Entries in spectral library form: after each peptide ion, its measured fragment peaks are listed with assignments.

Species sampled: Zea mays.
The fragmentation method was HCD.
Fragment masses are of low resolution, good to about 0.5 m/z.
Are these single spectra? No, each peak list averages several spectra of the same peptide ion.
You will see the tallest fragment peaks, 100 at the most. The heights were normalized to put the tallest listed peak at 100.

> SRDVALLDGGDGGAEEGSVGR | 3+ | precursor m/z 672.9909
> 327.21(6)
> 331.29(17) = y3
> 418.33(15) = y4
> 441.27(5) = b4-17
> 458.29(19) = b4
> 529.39(39) = b5
> 530.35(11) = b5 isotope
> 598.46(5) = b13-18^2
> 605.42(18)
> 614.46(27) = a6
> 615.47(9)
> 641.53(8)
> 642.50(100) = b6
> 643.49(27) = b6 isotope
> 715.44(18) = y7-18
> 727.55(17) = a7
> 733.46(85) = y7
> 734.46(22) = y7 isotope
> 755.57(48) = b7
> 758.54(3)
> 804.48(35) = y8
> 839.48(18)
> 861.50(35) = y9
> 870.57(49) = b8
> 871.53(20) = b8 isotope
> 872.49(7)
> 918.55(53) = y10
> 919.54(17) = y10 isotope
> 927.62(13) = b9
> 938.52(7)
> 984.61(11) = b10
> 1033.53(15) = y11
> 1081.59(8) = b11-18
> 1090.56(9) = y12
> 1099.61(22) = b11
> 1100.58(14) = b11 isotope
> 1129.58(4) = y13-18
> 1147.57(17) = y13
> 1213.65(13) = b13
> 1244.61(5) = y14-18
> 1256.73(5) = a14
> 1262.54(17) = y14
> 1263.68(9) = y14 isotope
Assignment confidence: confident

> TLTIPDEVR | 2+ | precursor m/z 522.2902
> 120.23(2)
> 126.20(1)
> 129.13(3)
> 130.22(1)
> 142.13(3)
> 143.23(4)
> 147.15(1)
> 158.14(2) = y1-17
> 159.11(1)
> 169.08(5)
> 175.10(10) = y1
> 185.18(1)
> 187.13(99) = a2
> 188.07(8)
> 197.15(3) = b2-18
> 201.13(1)
> 207.08(1)
> 213.07(2)
> 214.52(2)
> 216.11(3)
> 254.09(1)
> 257.10(1)
> 270.16(1)
> 271.12(1)
> 272.07(3)
> 274.12(18) = y2
> 275.15(2)
> 282.15(1)
> 297.46(1)
> 298.12(32) = b3-18
> 299.15(4)
> 308.20(13) = y5^2
> 316.15(14) = b3
> 317.15(2)
> 339.23(1)
> 340.18(1)
> 342.06(5)
> 343.19(2)
> 368.20(1)
> 383.22(9)
> 384.30(2)
> 385.14(1)
> 387.14(1)
> 395.17(1)
> 403.17(20) = y3
> 404.17(3) = y3 isotope
> 411.19(5) = b4-18
> 412.21(1) = b4-18 isotope
> 413.12(1)
> 441.13(3)
> 501.21(1)
> 513.21(2)
> 518.21(5) = y4
> 555.22(1)
> 597.29(1)
> 598.23(9) = y5-17
> 599.14(4) = y5-17 isotope
> 615.27(100) = y5
> 616.25(28) = y5 isotope
> 728.32(15) = y6
> 729.32(4) = y6 isotope
> 731.31(2)
> 785.38(3)
> 811.43(1)
> 829.40(66) = y7
> 830.38(27) = y7 isotope
> 839.33(1)
> 942.52(1)
> 946.50(1)
Assignment confidence: confident

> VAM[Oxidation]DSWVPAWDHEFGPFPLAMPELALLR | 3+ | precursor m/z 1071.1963
> 129.23(7)
> 136.09(5)
> 175.13(9) = y1
> 183.21(6)
> 199.23(8)
> 211.16(5)
> 244.21(8)
> 263.09(8)
> 268.17(5)
> 270.18(9) = y2-18
> 274.21(6)
> 282.16(7)
> 288.20(8) = y2
> 318.25(6) = b3
> 334.13(10)
> 346.20(5)
> 350.20(5)
> 355.28(8)
> 371.20(6)
> 373.23(6)
> 382.31(5)
> 401.31(5) = y3
> 433.22(7) = b4
> 470.34(16)
> 472.35(7) = y4
> 484.35(9)
> 502.27(7) = b5-18
> 518.37(9)
> 520.40(8) = b5
> 541.53(5)
> 579.31(7)
> 583.38(7)
> 585.48(8) = y5
> 589.38(6)
> 607.38(13)
> 608.41(5)
> 642.46(6)
> 670.36(6)
> 678.41(7) = a6
> 688.40(11) = b6-18
> 689.49(5) = b6-18 isotope
> 706.36(9) = b6
> 707.40(6)
> 708.44(5)
> 715.37(5)
> 736.39(17)
> 737.35(8)
> 741.42(8)
> 787.52(7) = b7-18
> 811.60(44) = y7
> 812.61(20) = y7 isotope
> 813.59(5)
> 883.51(11)
> 884.44(5)
> 905.59(6)
> 940.45(12)
> 941.53(6)
> 942.64(17) = y8
> 943.66(8) = y8 isotope
> 969.85(18) = y17^2
> 1013.70(18) = y9
> 1014.64(9) = y9 isotope
> 1027.57(8)
> 1120.81(6)
> 1126.81(7) = y10
> 1127.72(6) = y10 isotope
> 1155.84(5) = y20^2
> 1156.69(6)
> 1184.63(11)
> 1185.64(9)
> 1195.34(10) = y21-18^2
> 1204.50(100) = y21^2
> 1205.22(46)
> 1216.85(7)
> 1217.76(11)
> 1218.73(8)
> 1221.83(16)
> 1222.92(9)
> 1223.85(40) = y11
> 1224.75(25) = y11 isotope
> 1225.70(9)
> 1254.02(21) = y22^2
> 1254.75(10)
> 1347.12(7)
> 1347.91(7)
> 1390.59(5)
> 1394.74(5)
> 1433.82(6)
> 1448.04(8) = y25^2
> 1448.83(5)
> 1467.91(17) = y13
> 1469.00(11) = y13 isotope
> 1470.02(5)
> 1524.98(20) = y14
> 1525.96(20) = y14 isotope
> 1526.96(8)
> 1540.89(6)
> 1672.02(14) = y15
> 1673.06(14) = y15 isotope
> 1674.08(8)
Assignment confidence: confident

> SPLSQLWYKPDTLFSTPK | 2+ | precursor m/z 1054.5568
> 129.36(51)
> 130.13(15)
> 136.00(21)
> 147.18(27) = y1
> 157.17(21) = a2
> 159.15(22) = immonium W
> 175.16(18)
> 183.18(15)
> 185.18(23) = b2
> 199.10(13)
> 201.21(18)
> 213.27(17)
> 216.18(19)
> 226.13(31)
> 227.13(18)
> 244.21(85) = y2
> 245.14(17)
> 280.22(18) = b3-18
> 296.23(14)
> 298.27(40) = b3
> 300.29(14)
> 314.22(16)
> 315.31(15)
> 329.23(20)
> 345.29(21) = y3
> 357.37(17) = a4
> 367.30(21) = b4-18
> 385.25(28) = b4
> 402.33(13)
> 426.31(24)
> 427.34(13)
> 432.28(22) = y4
> 478.31(14)
> 495.37(33) = b5-18
> 496.34(16)
> 497.29(13)
> 513.34(43) = b5
> 514.43(15) = b5 isotope
> 515.33(16)
> 539.49(13)
> 546.35(13)
> 563.39(16)
> 574.33(18)
> 579.36(22) = y5
> 580.40(17)
> 581.36(13)
> 590.45(13)
> 591.41(14)
> 598.45(25) = a6
> 599.45(13)
> 608.45(31) = b6-18
> 609.42(16)
> 626.44(52) = b6
> 627.45(18) = b6 isotope
> 661.43(14)
> 692.53(13) = y6
> 702.51(15)
> 718.46(13)
> 726.45(13)
> 744.51(14)
> 767.54(14)
> 769.61(15)
> 776.41(13)
> 784.49(22) = a7
> 789.50(16)
> 793.49(31) = y7
> 794.56(28)
> 811.50(15)
> 812.58(35) = b7
> 813.55(14) = b7 isotope
> 859.60(17)
> 860.57(14)
> 862.65(16) = y14^2
> 890.55(25) = y8-18
> 897.80(13)
> 906.65(20)
> 908.62(14) = y8
> 957.59(14) = b8-18
> 958.66(15)
> 962.76(15) = y16^2
> 969.63(14)
> 975.65(31) = b8
> 976.65(16) = b8 isotope
> 1005.61(100) = y9
> 1006.62(58) = y9 isotope
> 1011.22(15) = y17^2
> 1036.76(26)
> 1045.90(20) = precursor-18^2
> 1046.66(14)
> 1133.71(57) = y10
> 1134.69(35) = y10 isotope
> 1186.83(13)
> 1228.57(14)
> 1296.76(64) = y11
> 1297.78(55) = y11 isotope
> 1482.88(56) = y12
> 1483.80(51) = y12 isotope
> 1484.91(18)
> 1596.05(22) = y13
> 1597.00(23) = y13 isotope
Assignment confidence: confident